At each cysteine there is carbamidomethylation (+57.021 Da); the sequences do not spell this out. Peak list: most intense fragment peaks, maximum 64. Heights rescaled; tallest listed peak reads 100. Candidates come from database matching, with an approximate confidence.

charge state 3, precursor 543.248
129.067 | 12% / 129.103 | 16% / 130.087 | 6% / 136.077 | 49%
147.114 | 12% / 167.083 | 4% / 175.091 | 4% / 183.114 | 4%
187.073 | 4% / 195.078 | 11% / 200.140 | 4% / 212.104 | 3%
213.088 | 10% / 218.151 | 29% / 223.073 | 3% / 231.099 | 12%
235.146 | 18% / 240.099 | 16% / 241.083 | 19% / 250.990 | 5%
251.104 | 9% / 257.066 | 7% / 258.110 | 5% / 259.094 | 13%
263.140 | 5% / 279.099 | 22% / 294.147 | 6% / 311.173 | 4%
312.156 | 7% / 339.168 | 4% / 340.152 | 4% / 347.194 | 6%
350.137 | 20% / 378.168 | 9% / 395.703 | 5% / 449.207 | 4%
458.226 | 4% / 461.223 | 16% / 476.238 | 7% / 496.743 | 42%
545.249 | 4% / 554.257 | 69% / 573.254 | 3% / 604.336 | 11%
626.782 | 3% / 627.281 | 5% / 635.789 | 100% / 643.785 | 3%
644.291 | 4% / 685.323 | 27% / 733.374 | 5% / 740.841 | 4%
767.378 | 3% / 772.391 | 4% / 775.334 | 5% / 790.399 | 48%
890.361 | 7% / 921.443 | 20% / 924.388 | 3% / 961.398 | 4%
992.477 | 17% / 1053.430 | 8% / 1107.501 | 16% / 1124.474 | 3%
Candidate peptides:
* EQ[Deamidated]VYDAMGEKEEAK (95%)
Calculated mass: 1626.7083 Da; Intensity explained: 82%; Backbone bonds with an ion: 12 of 13; Organism: Homo sapiens
Peak annotations:
147.11  y1
218.15  y2
347.19  y3
476.24  y4
604.34  y5
733.37  y6
790.40  y7
395.70  y7^2
921.44  y8
461.22  y8^2
992.48  y9
496.74  y9^2
1107.50  y10
554.26  y10^2
635.79  y11^2
685.32  y12^2
259.09  b2
129.10  y1-H2O
130.09  y1-NH3
200.14  y2-H2O
458.23  y4-H2O
772.39  y7-H2O
545.25  y10-H2O^2
626.78  y11-H2O^2
627.28  y11-NH3^2
740.84  y13-H2O^2
241.08  b2-H2O
340.15  b3-H2O
231.10  a2
187.07  int DA
235.15  int VY-CO
251.10  int YD-CO
263.14  int VY
279.10  int YD
350.14  int YDA
378.17  int VYD
449.21  int VYDA
136.08  immonium Y

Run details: Derived from Homo sapiens. Cleavage enzyme: trypsin. Fragmentation technique: HCD.